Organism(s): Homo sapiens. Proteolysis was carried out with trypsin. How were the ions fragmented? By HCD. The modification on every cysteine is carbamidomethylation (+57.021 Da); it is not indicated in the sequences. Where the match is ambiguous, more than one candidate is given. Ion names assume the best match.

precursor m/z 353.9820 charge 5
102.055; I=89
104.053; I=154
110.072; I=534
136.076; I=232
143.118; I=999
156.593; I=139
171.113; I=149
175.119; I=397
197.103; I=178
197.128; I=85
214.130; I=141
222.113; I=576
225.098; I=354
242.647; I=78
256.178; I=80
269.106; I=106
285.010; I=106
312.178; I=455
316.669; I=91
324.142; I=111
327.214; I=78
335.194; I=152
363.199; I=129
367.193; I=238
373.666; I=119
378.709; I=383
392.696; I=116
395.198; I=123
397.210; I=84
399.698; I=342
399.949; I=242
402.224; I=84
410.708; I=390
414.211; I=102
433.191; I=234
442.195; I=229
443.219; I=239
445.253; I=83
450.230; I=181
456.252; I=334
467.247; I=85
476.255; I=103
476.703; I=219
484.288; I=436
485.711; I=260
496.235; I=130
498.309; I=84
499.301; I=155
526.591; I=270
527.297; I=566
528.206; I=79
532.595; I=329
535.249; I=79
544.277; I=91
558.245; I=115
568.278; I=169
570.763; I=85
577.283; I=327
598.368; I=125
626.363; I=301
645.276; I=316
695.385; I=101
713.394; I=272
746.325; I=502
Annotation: 175.119: y1 | 312.178: y2 | 156.593: y2^2 | 443.219: y3 | 222.113: y3^2 | 558.245: y4 | 645.276: y5 | 746.325: y6 | 373.666: y6^2 | 442.195: y7^2 | 485.711: y8^2 | 324.142: y8^3 | 535.249: y9^2 | 570.763: y10^2 | 532.595: y14^3 | 171.113: b2 | 626.363: b6 | 433.191: y7-18^2 | 476.703: y8-18^2 | 143.118: a2 | 598.368: a6 | 197.103: internal SH-28 | 214.130: internal GR | 225.098: internal SH | 269.106: internal MH | 327.214: internal GRL | 102.055: imm. E | 104.053: imm. M | 110.072: imm. H
Putative peptide: AVGRLEAVSHTSDMHR (confidence 99%)
Mods: none | Mass error: +2.6 ppm | Explained intensity: 54% | Bonds covered: 11 of 15 | Taxon: Homo sapiens | Observed mass: 1764.874 Da | Stretches of unproven order: A1-V2, G3-E6